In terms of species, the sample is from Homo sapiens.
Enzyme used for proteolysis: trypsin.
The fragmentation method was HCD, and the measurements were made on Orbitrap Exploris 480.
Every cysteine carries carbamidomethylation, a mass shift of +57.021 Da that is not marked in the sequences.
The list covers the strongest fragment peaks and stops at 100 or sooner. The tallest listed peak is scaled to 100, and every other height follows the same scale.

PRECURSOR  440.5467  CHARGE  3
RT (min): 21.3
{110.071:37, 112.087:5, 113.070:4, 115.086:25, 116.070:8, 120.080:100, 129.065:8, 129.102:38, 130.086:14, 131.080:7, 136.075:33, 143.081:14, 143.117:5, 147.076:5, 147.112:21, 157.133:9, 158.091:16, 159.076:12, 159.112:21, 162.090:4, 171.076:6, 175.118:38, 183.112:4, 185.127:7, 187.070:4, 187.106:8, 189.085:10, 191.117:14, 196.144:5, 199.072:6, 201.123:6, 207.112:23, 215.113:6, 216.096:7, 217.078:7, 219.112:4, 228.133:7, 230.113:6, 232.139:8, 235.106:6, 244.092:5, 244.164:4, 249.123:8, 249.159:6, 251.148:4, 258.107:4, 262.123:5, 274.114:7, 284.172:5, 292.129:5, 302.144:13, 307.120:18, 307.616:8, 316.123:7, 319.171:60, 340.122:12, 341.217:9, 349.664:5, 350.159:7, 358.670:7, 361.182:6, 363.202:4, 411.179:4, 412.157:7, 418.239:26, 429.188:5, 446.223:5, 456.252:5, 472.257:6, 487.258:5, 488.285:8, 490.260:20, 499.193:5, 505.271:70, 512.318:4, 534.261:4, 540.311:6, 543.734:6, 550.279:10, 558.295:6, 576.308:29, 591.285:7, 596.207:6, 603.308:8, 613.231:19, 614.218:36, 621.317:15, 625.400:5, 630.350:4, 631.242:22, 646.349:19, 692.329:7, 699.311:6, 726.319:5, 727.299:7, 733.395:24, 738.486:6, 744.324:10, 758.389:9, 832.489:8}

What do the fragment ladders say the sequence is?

Since the precursor at m/z 440.5467 has charge 3+, its neutral mass is 1318.618 Da.

The y series goes from the C-terminus, and its starting value is water plus a proton (19.018):
y1 175.118: +156.100 = R
y2 232.139: +57.021 = G
y3 319.171: +87.032 = S
y4 418.239: +99.068 = V
y5 505.271: +87.032 = S
y6 576.308: +71.037 = A
Taking the last y ion from MH+ leaves 743.32 = an unassigned stretch

The b ions, taken from the N-terminus, build up from a proton (1.007):
b2 292.129: +291.122 = a gap that could be Q + Y
b3 429.188: +137.059 = H
b5 631.242: +202.054 = a gap that could be D + S
b6 744.324: +113.082 = L/I

The steps fix [gap 291.122]H[gap 202.054]LASVSGR, where a mass stands for residues that they leave open. Each L may be isoleucine.

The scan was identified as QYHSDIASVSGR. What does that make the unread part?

291.122 = QY (calculated 291.122)
202.054 = SD (calculated 202.059)
Its calculated mass is 1318.627 Da, and the precursor gives 1318.618.

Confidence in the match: 99%
Ion assignments:
175.118 → y1
232.139 → y2
319.171 → y3
418.239 → y4
505.271 → y5
576.308 → y6
446.223 → y9++
292.129 → b2
429.188 → b3
631.242 → b5
316.123 → b5++
744.324 → b6
158.091 → y1-NH3
215.113 → y2-NH3
302.144 → y3-NH3
487.258 → y5-H2O
558.295 → y6-H2O
274.114 → b2-H2O
411.179 → b3-H2O
412.157 → b3-NH3
499.193 → b4-NH3
613.231 → b5-H2O
614.218 → b5-NH3
307.120 → b5-H2O++
307.616 → b5-NH3++
726.319 → b6-H2O
727.299 → b6-NH3
131.080 → AS-CO internal
157.133 → IA-CO internal
159.076 → AS internal
159.112 → SV-CO internal
185.127 → IA internal
187.106 → SV internal
340.122 → HSD internal
110.071 → Imm-H
112.087 → Imm-R-NH3
136.075 → Imm-Y